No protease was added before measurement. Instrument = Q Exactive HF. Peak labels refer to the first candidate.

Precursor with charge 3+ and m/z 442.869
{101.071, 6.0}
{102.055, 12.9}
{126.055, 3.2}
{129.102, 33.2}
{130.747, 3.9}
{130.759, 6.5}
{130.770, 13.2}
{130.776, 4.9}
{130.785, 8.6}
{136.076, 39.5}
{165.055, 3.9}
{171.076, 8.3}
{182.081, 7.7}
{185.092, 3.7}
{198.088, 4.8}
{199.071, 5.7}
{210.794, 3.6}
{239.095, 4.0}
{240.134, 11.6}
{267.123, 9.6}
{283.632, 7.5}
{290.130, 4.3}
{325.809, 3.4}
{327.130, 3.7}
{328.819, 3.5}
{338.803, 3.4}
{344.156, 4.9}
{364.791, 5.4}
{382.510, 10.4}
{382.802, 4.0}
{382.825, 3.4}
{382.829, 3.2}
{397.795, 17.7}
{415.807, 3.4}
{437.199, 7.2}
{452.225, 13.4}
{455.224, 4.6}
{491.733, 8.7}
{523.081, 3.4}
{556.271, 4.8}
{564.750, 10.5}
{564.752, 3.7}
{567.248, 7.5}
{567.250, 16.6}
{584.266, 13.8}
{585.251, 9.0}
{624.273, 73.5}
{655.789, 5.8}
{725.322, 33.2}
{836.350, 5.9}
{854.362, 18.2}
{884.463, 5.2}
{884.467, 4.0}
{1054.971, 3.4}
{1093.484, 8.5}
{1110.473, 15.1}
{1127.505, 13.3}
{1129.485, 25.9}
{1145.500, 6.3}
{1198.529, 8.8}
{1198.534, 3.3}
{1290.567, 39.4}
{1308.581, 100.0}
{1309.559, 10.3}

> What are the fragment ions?
624.273 -> y5, 136.076 -> immonium Y, 725.322 -> y6, 854.362 -> y7, 567.250 -> y4, 584.266 -> b5-H2O, 452.225 -> y3, 1127.505 -> b10-H2O, 102.055 -> immonium E, 564.750 -> b10-NH3 2+, 585.251 -> b5-NH3, 491.733 -> y8 2+, 1093.484 -> y9-H2O, 182.081 -> y1, 101.071 -> a1, 836.350 -> y7-H2O, 199.071 -> b2-NH3, 198.088 -> b2-H2O, 455.224 -> b4-H2O, 327.130 -> b3-H2O, 1198.534 -> y10

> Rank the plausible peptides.
QSEKETGDRNY
ID confidence: 99%

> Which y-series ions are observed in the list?
y1, y3, y4, y5, y6, y7, y8 and y10.

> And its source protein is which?
Glutaminase liver isoform, mitochondrial (GLS2, Q9UI32), residues 312 to 322.

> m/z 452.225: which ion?
m/z: 452.225 | Ion: y3 | Description: the last 3 residues (RNY), charge 1+